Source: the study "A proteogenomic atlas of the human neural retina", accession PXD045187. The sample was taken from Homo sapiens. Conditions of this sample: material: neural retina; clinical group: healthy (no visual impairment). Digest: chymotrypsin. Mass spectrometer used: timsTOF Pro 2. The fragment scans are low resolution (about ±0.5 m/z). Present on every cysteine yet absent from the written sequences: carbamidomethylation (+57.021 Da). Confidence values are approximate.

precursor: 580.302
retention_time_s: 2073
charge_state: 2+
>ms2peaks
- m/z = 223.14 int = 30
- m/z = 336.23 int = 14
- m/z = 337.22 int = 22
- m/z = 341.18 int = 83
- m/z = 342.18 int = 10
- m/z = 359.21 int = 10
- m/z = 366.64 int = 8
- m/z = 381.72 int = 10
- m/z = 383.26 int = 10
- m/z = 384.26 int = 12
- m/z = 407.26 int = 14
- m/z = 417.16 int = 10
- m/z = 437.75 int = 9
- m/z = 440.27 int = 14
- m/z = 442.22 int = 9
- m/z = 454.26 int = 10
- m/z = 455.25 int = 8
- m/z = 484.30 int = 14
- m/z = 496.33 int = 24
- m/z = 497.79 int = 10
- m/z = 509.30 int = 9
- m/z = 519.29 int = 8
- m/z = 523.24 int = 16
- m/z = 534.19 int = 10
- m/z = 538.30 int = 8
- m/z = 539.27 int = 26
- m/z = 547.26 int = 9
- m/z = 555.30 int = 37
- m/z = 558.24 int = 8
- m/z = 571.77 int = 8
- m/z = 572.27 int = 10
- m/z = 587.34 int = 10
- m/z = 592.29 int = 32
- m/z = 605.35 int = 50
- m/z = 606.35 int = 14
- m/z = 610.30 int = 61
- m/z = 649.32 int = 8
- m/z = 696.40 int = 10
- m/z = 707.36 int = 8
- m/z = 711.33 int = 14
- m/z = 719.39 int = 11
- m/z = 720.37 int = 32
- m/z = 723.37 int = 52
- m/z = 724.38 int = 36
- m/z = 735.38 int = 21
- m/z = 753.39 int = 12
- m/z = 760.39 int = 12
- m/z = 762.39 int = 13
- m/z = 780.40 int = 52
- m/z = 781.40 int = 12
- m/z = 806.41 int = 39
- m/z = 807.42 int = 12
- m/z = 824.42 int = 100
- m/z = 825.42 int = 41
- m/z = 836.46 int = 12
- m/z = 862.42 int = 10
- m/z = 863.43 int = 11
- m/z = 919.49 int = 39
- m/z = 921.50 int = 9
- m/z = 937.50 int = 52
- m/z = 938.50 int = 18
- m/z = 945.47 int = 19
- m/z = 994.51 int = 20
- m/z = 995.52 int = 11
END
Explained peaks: y2 (223.14) | y3 (336.23) | y4 (407.26) | y6 (605.35) | y7 (720.37) | y9 (945.47) | b4 (440.27) | b5 (555.30) | b7 (753.39) | b8 (824.42) | b9 (937.50) | b10 (994.51) | y6-H2O (587.34) | b5-NH3 (538.30) | b7-H2O (735.38) | b8-H2O (806.41) | b9-H2O (919.49) | y6 iso1 (606.35) | b8 iso1 (825.42) | b9 iso1 (938.50) | b10 iso1 (995.52)
Shortlist:
- LTPQDPTALGF (prob. 99%)
Elemental formula: C53H82N12O17
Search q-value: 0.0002
Source protein: Purkinje cell protein 2 homolog (PCP2, Q8IVA1)
Protein positions: 113-123
Residues the ladder does not order: L1-T2, P3-Q4, P6-T7